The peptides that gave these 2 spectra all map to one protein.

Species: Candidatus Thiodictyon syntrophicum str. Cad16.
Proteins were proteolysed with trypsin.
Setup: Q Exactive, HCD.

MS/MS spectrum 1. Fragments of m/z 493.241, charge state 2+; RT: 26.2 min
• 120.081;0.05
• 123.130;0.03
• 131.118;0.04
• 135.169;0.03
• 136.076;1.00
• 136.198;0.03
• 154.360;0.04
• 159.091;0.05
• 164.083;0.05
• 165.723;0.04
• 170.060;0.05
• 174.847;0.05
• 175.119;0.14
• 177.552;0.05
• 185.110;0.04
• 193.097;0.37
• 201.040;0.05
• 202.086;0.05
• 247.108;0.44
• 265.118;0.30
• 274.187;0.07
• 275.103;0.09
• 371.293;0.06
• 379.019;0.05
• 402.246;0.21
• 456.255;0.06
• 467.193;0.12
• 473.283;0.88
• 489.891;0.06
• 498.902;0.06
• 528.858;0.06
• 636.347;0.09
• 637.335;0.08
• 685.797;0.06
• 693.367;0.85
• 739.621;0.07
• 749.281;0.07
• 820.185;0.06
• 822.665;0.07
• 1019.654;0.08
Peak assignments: 136.076 = Y immonium; 473.283 = y4+; 693.367 = y6+; 265.118 = a2+; 402.246 = y3+; 175.119 = y1+; 636.347 = y5+; 275.103 = b2-H2O+; 274.187 = y2+; 456.255 = y4-NH3+
Likeliest peptide: EYGYAQVR (very high, 99%)

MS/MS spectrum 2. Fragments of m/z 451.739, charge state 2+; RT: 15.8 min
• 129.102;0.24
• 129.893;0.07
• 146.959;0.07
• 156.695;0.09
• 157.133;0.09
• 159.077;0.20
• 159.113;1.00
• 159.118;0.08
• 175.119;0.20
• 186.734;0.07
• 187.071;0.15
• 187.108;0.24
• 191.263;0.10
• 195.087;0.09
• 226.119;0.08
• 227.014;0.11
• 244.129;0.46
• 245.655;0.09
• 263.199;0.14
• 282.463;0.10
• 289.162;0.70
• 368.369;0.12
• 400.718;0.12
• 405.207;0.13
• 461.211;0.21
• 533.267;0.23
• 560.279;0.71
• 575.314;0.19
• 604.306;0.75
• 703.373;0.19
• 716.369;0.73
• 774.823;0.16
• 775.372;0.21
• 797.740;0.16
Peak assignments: 159.113 = a2+; 716.369 = y7+; 560.279 = y5+; 289.162 = y2+; 244.129 = b3+; 187.108 = b2+; 461.211 = y4+; 175.119 = y1+; 226.119 = b3-H2O+
Likeliest peptide: SVGVVGDNR (very high, 99%)

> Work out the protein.
GMP synthase [glutamine-hydrolyzing] (guaA, A0A2K8UDA4).

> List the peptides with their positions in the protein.
EYGYAQVR (106-113), SVGVVGDNR (459-467).

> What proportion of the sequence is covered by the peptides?
Out of 528 residues, 17; that is 3%.